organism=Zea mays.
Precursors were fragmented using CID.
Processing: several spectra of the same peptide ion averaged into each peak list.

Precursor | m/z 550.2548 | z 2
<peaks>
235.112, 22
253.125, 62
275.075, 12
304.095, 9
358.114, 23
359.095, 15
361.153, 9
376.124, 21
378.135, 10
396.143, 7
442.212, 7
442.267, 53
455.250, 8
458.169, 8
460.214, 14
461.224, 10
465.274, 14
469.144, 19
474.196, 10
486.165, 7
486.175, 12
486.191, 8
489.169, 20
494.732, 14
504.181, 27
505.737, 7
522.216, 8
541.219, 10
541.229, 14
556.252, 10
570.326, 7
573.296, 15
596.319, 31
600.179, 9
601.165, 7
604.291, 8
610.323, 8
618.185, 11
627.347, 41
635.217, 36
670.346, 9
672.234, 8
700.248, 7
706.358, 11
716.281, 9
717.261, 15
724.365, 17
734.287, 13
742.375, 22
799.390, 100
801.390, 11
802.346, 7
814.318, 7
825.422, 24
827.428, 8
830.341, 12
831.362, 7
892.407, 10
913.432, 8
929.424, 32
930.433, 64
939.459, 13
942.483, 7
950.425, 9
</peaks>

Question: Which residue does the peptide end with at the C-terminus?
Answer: H (histidine).

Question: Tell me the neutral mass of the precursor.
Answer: Multiplying (m/z − 1.00728) by 2 gives a neutral mass of 1098.495 Da.

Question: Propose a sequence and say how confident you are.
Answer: C(cam)NTQMVIPH (prob. 99%)

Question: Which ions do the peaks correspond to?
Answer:
| m/z | ion |
|---|---|
| 253.13 | y_2 |
| 635.22 | b_5 |
| 596.32 | y_5 |
| 504.18 | b_4 |
| 825.42 | y_7 |
| 358.11 | b_3-H2O |
| 235.11 | y_2-H2O |
| 376.12 | b_3 |
| 724.37 | y_6 |
| 717.26 | b_6-NH3 |
| 359.10 | b_3-NH3 |
| 541.23 | precursor-H2O²⁺ |
| 460.21 | internal TQMV |
| 465.27 | y_4 |
| 734.29 | b_6 |
| 939.46 | y_8 |
| 830.34 | b_7-NH3 |
| 275.08 | b_2 |
| 486.18 | b_4-H2O |
| 618.19 | b_5-NH3 |
| 461.22 | y_8-H2O²⁺ |
| 361.15 | internal TQM |
| 716.28 | b_6-H2O |

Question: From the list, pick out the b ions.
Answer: b2, b3, b4, b5 and b6.